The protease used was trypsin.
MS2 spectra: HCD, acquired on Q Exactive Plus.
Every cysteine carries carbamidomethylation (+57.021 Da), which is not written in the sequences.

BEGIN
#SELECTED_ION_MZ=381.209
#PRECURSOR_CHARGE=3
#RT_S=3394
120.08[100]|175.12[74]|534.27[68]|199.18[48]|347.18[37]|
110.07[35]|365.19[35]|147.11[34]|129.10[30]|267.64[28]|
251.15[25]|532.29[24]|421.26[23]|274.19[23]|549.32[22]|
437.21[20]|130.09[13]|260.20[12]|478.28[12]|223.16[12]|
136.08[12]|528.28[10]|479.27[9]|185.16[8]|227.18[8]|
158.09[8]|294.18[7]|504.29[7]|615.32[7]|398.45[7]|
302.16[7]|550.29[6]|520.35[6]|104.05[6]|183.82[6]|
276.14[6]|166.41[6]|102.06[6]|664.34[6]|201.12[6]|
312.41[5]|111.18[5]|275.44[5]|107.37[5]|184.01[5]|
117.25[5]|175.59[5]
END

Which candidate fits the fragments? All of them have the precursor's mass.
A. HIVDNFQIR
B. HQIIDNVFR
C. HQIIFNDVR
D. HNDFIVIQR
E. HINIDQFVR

E

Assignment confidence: firm, 99%
Annotated peaks: 175.12 (y(1)); 274.19 (y(2)); 421.26 (y(3)); 549.32 (y(4)); 664.34 (y(5)); 251.15 (b(2)); 365.19 (b(3)); 478.28 (b(4)); 158.09 (y(1)-NH3); 532.29 (y(4)-NH3); 347.18 (b(3)-H2O); 223.16 (a(2)); 110.07 (immonium H); 120.08 (immonium F)